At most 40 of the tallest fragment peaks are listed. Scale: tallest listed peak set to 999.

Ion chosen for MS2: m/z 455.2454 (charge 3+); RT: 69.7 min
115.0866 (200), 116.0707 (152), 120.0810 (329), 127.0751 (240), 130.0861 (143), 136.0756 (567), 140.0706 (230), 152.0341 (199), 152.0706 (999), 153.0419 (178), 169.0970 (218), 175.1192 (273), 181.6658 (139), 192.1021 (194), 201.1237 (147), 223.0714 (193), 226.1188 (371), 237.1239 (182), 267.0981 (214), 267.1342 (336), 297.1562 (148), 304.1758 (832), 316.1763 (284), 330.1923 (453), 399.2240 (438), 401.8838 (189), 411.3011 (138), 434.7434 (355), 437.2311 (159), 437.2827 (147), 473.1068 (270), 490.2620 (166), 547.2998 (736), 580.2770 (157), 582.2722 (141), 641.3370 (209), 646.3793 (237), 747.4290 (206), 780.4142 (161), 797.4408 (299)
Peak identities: y11++ 547.2998, y8++ 399.2240, y9++ 434.7434, y8 797.4408, y1 175.1192, a2 115.0866, y10-NH3++ 490.2620, y8-NH3 780.4142, int. AQP 297.1562
Rank 1: AAQPQAPSAGGRPR [90%]
PTMs: none | Molecular formula: C56H94N22O18 | Mass error: +2.0 ppm | Intensity explained: 25% | Source protein: Uncharacterized HTH-type transcriptional regulator Rv0681 (Rv0681, O53789) | Protein positions: 2-15 | Precursor neutral mass: 1362.714 Da | Order not fixed by the main ion series: A1-Q3, P4-Q5, P7-P13

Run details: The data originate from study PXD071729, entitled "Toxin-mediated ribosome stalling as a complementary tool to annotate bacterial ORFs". The analysed material came from Mycobacterium tuberculosis H37Rv. Digestion protease: trypsin. Spectra from Orbitrap Eclipse.